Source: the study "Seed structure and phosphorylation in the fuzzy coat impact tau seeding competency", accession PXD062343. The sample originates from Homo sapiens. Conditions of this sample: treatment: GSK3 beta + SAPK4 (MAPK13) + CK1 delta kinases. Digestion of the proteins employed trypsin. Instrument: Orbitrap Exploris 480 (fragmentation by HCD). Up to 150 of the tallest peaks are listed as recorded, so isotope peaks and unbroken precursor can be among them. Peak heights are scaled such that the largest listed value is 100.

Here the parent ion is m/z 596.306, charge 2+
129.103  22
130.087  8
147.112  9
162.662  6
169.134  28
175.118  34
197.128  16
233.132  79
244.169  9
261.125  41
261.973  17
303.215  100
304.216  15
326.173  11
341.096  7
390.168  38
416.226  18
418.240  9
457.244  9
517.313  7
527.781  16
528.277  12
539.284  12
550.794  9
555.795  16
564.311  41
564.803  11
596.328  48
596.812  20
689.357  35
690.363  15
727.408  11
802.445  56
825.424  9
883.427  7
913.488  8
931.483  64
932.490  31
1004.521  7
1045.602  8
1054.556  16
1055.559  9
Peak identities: y1 +R = 175.12 | y2 +K = 303.22 | y3 +D = 418.24 | y4 +V = 517.31 | y5 +D[Carbamidomethyl] = 689.36 | y6 +L = 802.45 | y7 +E = 931.48 | b2 +M[Oxidation]L = 261.13 | b3 +E = 390.17 | y7-H2O = 913.49 | y7-H2O 2+ = 457.24 | b2-CH4SO = 197.13 | b3-CH4SO = 326.17 | a2 = 233.13 | y2 M+1 = 304.22 | y5 M+1 = 690.36 | y7 M+1 = 932.49
Possible peptides:
1) M[Oxidation]LELD[Carbamidomethyl]VDKR, probability 90%
Formula: C49H86N14O18S | Calculated mass: 1190.5965 Da | Share of listed intensity explained: 60% | Protein: Mitogen-activated protein kinase 13 (MAPK13, O15264) | Taxon: Homo sapiens | Precursor neutral mass: 1190.597 Da